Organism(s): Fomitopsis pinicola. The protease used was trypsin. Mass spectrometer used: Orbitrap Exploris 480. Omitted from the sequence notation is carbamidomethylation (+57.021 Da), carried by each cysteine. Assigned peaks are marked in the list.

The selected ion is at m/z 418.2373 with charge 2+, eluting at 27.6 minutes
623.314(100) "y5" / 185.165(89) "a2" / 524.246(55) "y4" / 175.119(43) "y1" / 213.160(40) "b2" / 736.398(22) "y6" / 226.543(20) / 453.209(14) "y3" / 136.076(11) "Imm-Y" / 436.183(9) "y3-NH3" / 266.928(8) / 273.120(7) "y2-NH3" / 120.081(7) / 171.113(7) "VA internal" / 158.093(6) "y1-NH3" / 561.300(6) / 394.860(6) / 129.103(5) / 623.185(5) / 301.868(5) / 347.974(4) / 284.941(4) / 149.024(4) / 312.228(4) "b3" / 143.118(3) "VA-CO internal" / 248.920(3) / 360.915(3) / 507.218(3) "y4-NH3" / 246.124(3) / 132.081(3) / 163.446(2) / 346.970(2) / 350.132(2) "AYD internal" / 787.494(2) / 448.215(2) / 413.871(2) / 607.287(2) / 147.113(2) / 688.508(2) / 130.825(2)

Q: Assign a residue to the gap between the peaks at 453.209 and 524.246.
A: The two peaks differ by 71.037; this matches alanine (A), residue mass 71.037.

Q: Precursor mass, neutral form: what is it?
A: It comes to 834.460 Da, via (m/z − 1.00728) × 2.

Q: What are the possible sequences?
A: VLVAYDR
Confidence: 99%